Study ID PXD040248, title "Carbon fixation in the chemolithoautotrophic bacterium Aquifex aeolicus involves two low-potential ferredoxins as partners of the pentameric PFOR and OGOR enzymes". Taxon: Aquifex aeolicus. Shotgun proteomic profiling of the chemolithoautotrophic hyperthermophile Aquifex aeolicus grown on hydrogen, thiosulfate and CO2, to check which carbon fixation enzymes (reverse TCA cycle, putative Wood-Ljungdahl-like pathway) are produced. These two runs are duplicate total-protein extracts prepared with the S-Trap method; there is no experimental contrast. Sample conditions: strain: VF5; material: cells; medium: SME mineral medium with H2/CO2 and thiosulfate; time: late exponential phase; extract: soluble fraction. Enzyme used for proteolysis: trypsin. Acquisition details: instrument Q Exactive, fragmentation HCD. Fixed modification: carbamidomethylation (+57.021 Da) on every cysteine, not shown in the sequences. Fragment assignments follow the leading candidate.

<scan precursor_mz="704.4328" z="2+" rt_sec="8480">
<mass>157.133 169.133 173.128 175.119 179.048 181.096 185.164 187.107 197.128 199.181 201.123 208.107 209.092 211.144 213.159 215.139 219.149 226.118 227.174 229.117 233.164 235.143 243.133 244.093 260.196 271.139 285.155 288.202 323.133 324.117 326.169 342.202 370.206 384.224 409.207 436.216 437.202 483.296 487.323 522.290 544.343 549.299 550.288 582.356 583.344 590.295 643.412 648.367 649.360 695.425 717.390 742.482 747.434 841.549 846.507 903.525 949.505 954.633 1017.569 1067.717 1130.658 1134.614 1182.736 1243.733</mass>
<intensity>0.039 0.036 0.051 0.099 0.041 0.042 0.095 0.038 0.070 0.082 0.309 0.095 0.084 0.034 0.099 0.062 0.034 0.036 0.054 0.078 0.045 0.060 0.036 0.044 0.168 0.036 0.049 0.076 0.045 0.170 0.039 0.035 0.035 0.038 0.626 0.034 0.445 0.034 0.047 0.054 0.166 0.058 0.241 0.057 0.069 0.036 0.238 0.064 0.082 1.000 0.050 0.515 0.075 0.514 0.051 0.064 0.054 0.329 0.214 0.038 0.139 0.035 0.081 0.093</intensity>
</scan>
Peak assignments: y2 at 260.196, y4 at 487.323, y5 at 544.343, y6 at 643.412, y7 at 742.482, y8 at 841.549, y9 at 954.633, y10 at 1067.717, y11 at 1182.736, b2 at 226.118, b2-H2O at 208.107, b2-NH3 at 209.092, b3-H2O at 323.133, b3-NH3 at 324.117, b4-H2O at 436.216, b4-NH3 at 437.202, b5-H2O at 549.299, b5-NH3 at 550.288, b6-H2O at 648.367, b6-NH3 at 649.360, b7-H2O at 747.434, b8-H2O at 846.507, b9-H2O at 903.525, b10-H2O at 1017.569, b11-H2O at 1130.658, b12-H2O at 1243.733, parent-H2O^2+ at 695.425, LV-CO internal at 185.164, IL-CO internal at 199.181, DI-CO internal at 201.123, LV internal at 213.159, IL internal at 227.174, DI internal at 229.117, VGN internal at 271.139, GNI internal at 285.155, PDI internal at 326.169, DIL internal at 342.202, VVGN internal at 370.206, VGNI internal at 384.224
Peptide: QPDILVVVGNILK
P(correct): 99%
Modified residues: none | Chemical formula: C65H114N16O18 | Cleavages seen: 9 of 12 | Organism: Aquifex aeolicus | Precursor neutral mass: 1406.851 Da